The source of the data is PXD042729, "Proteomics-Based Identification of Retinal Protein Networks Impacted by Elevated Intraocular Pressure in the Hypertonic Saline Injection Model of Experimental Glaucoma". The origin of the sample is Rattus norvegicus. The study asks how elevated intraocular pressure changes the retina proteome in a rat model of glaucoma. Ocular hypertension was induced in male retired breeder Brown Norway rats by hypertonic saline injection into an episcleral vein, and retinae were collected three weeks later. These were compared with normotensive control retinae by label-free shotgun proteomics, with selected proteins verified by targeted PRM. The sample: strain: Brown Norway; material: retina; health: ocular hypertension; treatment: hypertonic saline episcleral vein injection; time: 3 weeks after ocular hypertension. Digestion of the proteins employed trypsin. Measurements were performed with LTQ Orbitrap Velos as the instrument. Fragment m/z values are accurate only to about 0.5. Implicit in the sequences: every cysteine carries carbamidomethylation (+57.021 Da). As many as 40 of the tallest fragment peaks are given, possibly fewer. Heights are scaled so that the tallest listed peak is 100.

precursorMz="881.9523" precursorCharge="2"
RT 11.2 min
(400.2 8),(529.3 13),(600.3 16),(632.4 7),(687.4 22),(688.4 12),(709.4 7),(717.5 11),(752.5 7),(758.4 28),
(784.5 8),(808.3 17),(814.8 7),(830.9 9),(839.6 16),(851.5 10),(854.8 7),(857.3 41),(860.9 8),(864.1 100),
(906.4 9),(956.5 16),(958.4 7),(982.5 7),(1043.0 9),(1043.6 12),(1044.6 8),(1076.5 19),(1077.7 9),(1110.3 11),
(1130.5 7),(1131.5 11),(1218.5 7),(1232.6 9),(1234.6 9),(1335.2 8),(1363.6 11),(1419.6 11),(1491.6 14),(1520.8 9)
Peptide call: NKTSTTSSVVASAEQPR (prob. 99%)
Mods: none; Elemental formula: C71H123N23O29; Precursor mass error: +2.5 ppm; Share of listed intensity explained: 49%; Bond coverage: 12 of 16; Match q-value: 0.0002; From protein: Protein phosphatase inhibitor 2 (Ppp1r2, P50411); Position in protein: 17-33; Measured neutral mass: 1761.890 Da; Order not fixed by the main ion series: N1-K2, S4-T6, P16-R17
Matched peaks: y3 = 400.2; y4 = 529.3; y5 = 600.3; y6 = 687.4; y6 isotope = 688.4; y7 = 758.4; y8 = 857.3; b9 = 906.4; y9 = 956.5; y10 = 1043.6; y10 isotope = 1044.6; b11 = 1076.5; b11 isotope = 1077.7; y11 = 1130.5; b13 = 1234.6; b14 = 1363.6; y14 = 1419.6; b15 = 1491.6; y15 = 1520.8